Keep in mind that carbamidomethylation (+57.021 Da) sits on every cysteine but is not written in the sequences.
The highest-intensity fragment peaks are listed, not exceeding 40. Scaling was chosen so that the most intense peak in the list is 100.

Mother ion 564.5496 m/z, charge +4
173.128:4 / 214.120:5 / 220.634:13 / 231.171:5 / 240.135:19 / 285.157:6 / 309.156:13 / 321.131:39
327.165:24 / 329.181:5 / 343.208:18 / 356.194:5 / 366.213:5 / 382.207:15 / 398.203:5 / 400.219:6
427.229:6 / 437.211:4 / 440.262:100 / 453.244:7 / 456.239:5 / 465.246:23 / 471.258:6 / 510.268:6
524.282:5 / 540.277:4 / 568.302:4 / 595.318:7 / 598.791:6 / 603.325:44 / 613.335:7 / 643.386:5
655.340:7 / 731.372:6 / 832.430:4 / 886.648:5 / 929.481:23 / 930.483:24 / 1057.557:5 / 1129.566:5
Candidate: GTVAAAAAAATASIAGAPTQYPPGR[Methyl] 90%
Mass error: -0.6 ppm | Bond coverage: 11 of 24 | Protein: Small nuclear ribonucleoprotein-associated proteins B and B' (SNRPB, P14678) | Precursor neutral mass: 2254.169 Da | Residues the ladder does not order: G1-A4, A9-A15, G16-A17, P23-R25
Explained peaks: y4 (440.26) | y5 (603.33) | y8 isotope (930.48) | internal PTQ (327.17) | y8 (929.48) | y8++ (465.25) | b3-H2O (240.14) | y3 (343.21) | b5-H2O (382.21) | internal PTQ-H2O (309.16) | y4++ (220.63) | b8 (613.34) | b6-H2O (453.24) | b8-H2O (595.32) | b6 (471.26) | b5 (400.22) | y6 (731.37) | internal AAAA (285.16) | y10 (1057.56) | y8-H2O++ (456.24) | b7-H2O (524.28) | internal AAA (214.12) | b4 (329.18) | internal APTQ (398.20) | y7 (832.43)

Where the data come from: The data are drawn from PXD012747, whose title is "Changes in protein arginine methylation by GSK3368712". The sample was taken from Homo sapiens. Digestion enzyme: trypsin. Fragmentation was done with HCD.